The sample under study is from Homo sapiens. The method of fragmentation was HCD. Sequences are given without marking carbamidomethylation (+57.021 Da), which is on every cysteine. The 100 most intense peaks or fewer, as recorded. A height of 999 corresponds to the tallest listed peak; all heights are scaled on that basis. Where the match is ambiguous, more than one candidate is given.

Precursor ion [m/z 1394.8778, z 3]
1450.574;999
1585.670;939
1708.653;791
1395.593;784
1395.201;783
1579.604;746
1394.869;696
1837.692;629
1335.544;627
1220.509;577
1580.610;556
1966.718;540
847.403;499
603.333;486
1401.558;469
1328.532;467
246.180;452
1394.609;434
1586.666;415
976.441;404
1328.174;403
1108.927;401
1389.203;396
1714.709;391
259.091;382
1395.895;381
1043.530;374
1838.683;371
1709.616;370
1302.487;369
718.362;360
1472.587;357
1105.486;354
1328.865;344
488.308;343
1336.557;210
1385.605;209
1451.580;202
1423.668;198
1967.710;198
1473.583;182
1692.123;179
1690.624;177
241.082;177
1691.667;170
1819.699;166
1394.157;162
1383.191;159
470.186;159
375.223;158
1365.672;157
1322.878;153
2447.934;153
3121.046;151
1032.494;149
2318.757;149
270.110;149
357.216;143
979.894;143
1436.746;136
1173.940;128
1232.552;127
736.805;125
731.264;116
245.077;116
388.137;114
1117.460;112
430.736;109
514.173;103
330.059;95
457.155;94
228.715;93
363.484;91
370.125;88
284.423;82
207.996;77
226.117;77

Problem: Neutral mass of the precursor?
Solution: 4181.612 Da, where the mass equals 3 times (m/z − 1.00728).

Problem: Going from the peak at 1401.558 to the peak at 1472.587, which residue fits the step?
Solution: Gap of 71.029 observed, consistent with residue mass 71.037 for alanine (A).

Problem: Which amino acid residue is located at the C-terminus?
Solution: Residue: lysine (K).

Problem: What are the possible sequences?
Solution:
1. AEGPDEDSSNRENAIEDEEEEEEEDDDEEEDDLEVK [firm, 99%]

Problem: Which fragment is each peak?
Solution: 241.082 int. EE-H2O; 245.077 int. DE; 246.180 y2; 259.091 int. EE; 270.110 int. GPD; 357.216 y3-H2O; 370.125 int. EEE-H2O; 375.223 y3; 388.137 int. EEE; 457.155 int. PDED; 470.186 b5; 488.308 y4; 603.333 y5; 718.362 y6; 736.805 b14++; 847.403 y7; 976.441 y8; 979.894 b18++; 1105.486 y9; 1108.927 b20++; 1220.509 y10; 1302.487 b23++; 1328.174 y34+++; 1335.544 y11; 1336.557 y11 13C; 1389.203 precursor-NH3+++; 1394.869 precursor+++; 1395.201 precursor+++ 13C; 1401.558 b13; 1450.574 y12; 1451.580 y12 13C; 1472.587 b14; 1473.583 b14 13C; 1579.604 y13; 1580.610 y13 13C; 1585.670 b15; 1586.666 b15 13C; 1690.624 y14-H2O; 1691.667 y28++; 1708.653 y14; 1714.709 b16; 1819.699 y15-H2O; 1837.692 y15; 1838.683 y15 13C; 1966.718 y16; 1967.710 y16 13C